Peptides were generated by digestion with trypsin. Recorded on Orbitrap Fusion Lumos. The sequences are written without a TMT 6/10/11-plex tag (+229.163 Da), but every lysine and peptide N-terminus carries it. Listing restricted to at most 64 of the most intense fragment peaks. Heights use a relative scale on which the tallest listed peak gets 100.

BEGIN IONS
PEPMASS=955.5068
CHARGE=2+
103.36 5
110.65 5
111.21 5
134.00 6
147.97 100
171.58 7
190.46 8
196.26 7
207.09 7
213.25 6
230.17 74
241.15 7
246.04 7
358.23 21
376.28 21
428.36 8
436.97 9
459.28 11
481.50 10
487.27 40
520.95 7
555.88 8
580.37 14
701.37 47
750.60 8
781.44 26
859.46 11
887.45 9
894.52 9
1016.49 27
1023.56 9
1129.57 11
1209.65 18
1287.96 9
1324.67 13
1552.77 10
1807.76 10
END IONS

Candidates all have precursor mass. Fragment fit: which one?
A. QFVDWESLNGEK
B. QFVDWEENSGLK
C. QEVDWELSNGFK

Final answer: C, QEVDWELSNGFK. Compare the matched b and y ions: 3 for A, 3 for B and 14 for C.

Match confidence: high
Peaks accounted for: 230.17: tag ion | 358.23: b1 | 376.28: y1 | 459.28: a2 | 487.27: b2 | 580.37: y3 | 701.37: b4 | 781.44: y5 | 887.45: b5 | 894.52: y6 | 1016.49: b6 | 1023.56: y7 | 1129.57: b7 | 1209.65: y8 | 1324.67: y9 | 1552.77: y11